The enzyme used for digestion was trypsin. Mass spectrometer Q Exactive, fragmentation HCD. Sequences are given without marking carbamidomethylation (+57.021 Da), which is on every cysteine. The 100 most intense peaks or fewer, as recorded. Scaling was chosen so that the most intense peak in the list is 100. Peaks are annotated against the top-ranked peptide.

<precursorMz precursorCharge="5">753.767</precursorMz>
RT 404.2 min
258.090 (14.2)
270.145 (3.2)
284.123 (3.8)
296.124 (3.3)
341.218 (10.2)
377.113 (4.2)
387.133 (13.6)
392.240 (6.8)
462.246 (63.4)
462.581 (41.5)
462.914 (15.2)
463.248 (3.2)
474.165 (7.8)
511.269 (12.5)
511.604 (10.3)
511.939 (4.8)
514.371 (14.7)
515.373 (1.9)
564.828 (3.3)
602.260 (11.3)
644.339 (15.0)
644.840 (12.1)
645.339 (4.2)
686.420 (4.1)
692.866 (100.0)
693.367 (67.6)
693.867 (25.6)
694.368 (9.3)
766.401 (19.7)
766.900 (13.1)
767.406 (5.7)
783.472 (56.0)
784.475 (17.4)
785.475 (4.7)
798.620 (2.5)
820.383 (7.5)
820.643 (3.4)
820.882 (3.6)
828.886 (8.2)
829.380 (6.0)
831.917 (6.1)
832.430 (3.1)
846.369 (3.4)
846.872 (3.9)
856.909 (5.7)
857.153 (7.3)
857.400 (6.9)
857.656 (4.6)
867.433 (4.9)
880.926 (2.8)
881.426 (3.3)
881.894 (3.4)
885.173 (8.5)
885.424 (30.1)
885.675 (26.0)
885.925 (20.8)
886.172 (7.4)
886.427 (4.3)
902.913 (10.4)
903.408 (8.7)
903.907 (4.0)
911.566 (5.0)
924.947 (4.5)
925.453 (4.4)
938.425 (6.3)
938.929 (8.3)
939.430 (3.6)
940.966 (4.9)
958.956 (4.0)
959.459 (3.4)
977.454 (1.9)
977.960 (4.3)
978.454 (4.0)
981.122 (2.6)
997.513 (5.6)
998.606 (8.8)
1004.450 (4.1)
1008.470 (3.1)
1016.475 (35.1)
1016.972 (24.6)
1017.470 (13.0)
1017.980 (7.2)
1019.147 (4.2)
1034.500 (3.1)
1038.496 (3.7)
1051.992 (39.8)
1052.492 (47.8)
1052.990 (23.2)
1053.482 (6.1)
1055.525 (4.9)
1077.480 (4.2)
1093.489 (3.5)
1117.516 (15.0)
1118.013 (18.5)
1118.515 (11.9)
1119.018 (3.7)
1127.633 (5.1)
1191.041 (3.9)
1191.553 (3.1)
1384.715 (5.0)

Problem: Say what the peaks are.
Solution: y12^2 = 692.866; y12^2 13C = 693.367; y12^3 = 462.246; y7 = 783.472; b18^2 13C = 1052.492; y12^3 13C = 462.581; b18^2 = 1051.992; b17^2 = 1016.475; b15^2 = 885.424; y12^2 13C2 = 693.867; b17^2 13C = 1016.972; b18^2 13C2 = 1052.990; b15^2 13C = 885.925; y13^2 = 766.401; b19^2 13C = 1118.013; y7 13C = 784.475; y12^3 13C2 = 462.914; y11^2 = 644.339; b19^2 = 1117.516; y4 = 514.371; int. PC = 258.090; int. PCE = 387.133; y13^2 13C = 766.900; b17^2 13C2 = 1017.470; y13^3 = 511.269; y11^2 13C = 644.840; b19^2 13C2 = 1118.515; int. PCESK = 602.260; y13^3 13C = 511.604; b3 = 341.218; y12^2 13C3 = 694.368; y9 = 998.606; b14^2 = 828.886; int. PCES = 474.165; b17^2 13C3 = 1017.980; y7^2 = 392.240; b18^2 13C3 = 1053.482; y14^2 = 831.917; y13^2 13C2 = 767.406; y10 = 1127.633; y8 = 911.566; y12 = 1384.715; y15^2 = 867.433; b9 = 1055.525; y13^3 13C2 = 511.939; y7 13C2 = 785.475; y16^2 = 924.947; y16^2 13C = 925.453; b15^2 13C2 = 886.427; y11^2 13C2 = 645.339; int. CES = 377.113; y6 = 686.420; b16^2 = 958.956; b20^2 = 1191.041; b9-NH3 = 1038.496; b19^2 13C3 = 1119.018; b16^2 13C = 959.459; y12^3 13C3 = 463.248; b20^2 13C = 1191.553; y4 13C = 515.373

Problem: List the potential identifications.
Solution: {"NILFSHLDDNERSDIFDAMFPCESKPGDIIIR": "confident"}

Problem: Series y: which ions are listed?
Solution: y4, y6, y7, y8, y9, y10, y11, y12, y13, y14, y15 and y16.

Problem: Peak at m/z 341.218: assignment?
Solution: The ion b3 gives the peak at m/z 341.218; it corresponds to the first 3 residues (NIL), charge 1+.

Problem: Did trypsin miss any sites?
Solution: Cleavage was missed after R12, for a total of 1.

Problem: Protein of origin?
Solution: cAMP-dependent protein kinase regulatory subunit (TRIADDRAFT_37279, B3RMG4, Trichoplax adhaerens), residues 136 to 167.